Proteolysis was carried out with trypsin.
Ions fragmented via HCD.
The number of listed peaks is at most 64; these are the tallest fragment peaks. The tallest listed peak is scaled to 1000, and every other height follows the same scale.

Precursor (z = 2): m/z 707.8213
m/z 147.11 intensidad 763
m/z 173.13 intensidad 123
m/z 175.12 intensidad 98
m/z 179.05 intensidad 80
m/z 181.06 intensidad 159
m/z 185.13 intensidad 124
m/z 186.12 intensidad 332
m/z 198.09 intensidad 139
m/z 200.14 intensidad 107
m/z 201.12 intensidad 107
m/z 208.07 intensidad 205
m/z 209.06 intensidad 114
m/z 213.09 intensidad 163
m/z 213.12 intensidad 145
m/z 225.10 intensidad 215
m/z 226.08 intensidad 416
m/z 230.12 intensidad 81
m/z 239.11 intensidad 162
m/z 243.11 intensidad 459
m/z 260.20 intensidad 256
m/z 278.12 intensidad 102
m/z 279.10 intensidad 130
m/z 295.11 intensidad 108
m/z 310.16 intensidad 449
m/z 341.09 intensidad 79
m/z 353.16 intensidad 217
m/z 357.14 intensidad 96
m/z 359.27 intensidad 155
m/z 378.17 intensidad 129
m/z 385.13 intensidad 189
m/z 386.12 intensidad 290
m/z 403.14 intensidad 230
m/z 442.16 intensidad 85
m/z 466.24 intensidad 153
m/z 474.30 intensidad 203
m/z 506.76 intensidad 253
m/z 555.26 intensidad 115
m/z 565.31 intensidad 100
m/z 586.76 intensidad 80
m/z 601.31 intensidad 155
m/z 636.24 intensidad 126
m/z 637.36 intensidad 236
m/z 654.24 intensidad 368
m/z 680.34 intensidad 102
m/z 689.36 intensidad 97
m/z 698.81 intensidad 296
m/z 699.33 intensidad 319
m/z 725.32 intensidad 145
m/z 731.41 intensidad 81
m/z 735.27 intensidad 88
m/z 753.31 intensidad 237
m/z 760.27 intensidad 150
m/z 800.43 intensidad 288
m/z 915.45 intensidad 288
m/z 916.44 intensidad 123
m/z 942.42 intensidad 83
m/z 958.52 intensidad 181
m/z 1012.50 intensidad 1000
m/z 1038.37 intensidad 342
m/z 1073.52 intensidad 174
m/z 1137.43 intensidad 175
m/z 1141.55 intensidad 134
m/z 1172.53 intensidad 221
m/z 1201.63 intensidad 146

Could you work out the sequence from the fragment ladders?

With m/z 707.8213 and charge 2+, the precursor has a neutral mass of 1413.628 Da.

Series: y; read from: C-terminus; start: water plus a proton (19.018):
y1 147.11: +128.09 = K
y2 260.20: +113.09 = L/I
y3 359.27: +99.07 = V
y4 474.30: +115.03 = D
y5 637.36: +163.06 = Y
y6 800.43: +163.07 = Y
y7 915.45: +115.02 = D
y8 1012.50: +97.05 = P
y9 1172.53: +160.03 = C(+57.02)
Delta mass, final y ion to intact peptide (MH+): 242.11 = possibly N + Q

b series | from N-terminus | start H+ (1.007):
b2 243.11: +242.10 = possibly N + Q
b3 403.14: +160.03 = C(+57.02)

Together the steps give [gap 242.10]C(+57.02)PDYYDVLK, with each open stretch written as its mass. L = Leu or Ile.

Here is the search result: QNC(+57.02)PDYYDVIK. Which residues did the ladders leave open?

242.10 = QN (calculated 242.102)
Whole peptide: calculated 1413.623 Da, measured 1413.628.

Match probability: 0.99
Annotation: 1012.50 -> y8 | 147.11 -> y1 | 243.11 -> b2 | 226.08 -> b2-17 | 1038.37 -> b8-18 | 698.81 -> prec-18^2 | 386.12 -> b3-17 | 800.43 -> y6 | 915.45 -> y7 | 260.20 -> y2 | 506.76 -> y8^2 | 753.31 -> int(PDYYDV) | 637.36 -> y5 | 403.14 -> b3 | 1172.53 -> y9 | 225.10 -> b2-18 | 474.30 -> y4 | 385.13 -> b3-18 | 1137.43 -> b9-18 | 213.09 -> int(PD) | 359.27 -> y3 | 760.27 -> b6-18 | 279.10 -> int(DY) | 378.17 -> int(YDV) | 442.16 -> int(DYY) | 586.76 -> y9^2